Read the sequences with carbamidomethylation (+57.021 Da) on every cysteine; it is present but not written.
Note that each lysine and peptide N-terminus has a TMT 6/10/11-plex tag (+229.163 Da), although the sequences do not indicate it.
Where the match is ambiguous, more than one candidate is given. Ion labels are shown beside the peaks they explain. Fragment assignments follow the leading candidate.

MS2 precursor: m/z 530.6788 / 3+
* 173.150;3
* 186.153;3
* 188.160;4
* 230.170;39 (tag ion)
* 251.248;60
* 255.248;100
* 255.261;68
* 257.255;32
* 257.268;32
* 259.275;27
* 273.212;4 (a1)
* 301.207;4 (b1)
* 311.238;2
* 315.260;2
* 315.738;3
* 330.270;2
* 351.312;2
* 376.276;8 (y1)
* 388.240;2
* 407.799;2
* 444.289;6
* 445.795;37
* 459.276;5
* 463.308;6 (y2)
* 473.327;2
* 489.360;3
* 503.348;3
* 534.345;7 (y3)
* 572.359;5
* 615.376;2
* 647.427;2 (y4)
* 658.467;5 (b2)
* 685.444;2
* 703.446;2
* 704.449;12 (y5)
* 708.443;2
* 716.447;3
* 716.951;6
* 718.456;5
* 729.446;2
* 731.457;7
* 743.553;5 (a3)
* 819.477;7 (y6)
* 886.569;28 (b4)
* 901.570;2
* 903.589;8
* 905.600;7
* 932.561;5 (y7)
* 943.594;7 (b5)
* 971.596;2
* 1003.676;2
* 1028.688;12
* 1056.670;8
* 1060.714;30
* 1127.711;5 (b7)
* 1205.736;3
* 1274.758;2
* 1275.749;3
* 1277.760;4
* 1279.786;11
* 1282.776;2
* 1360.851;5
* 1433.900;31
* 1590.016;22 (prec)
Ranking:
  AKIN[Deamidated]GLASK (confidence 99%)
PTMs: deamidation on N4 | Formula: C63[13C]12H131N14[15N]3O19 | Monoisotopic mass: 1589.0121 Da | Error: +1.6 ppm | Order not shown by the fragments: none

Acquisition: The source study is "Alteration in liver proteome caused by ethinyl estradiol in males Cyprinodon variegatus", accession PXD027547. Source organism: Cyprinodon variegatus. Conditions of this sample: run type: fraction series; material: liver; sex: male; TMT mix: 5 ethinyl estradiol 100 ng/L pools and 5 solvent control (DMSO) pools; time: 7 days exposure. Digestion was done with trypsin. Instrument = LTQ Orbitrap Elite.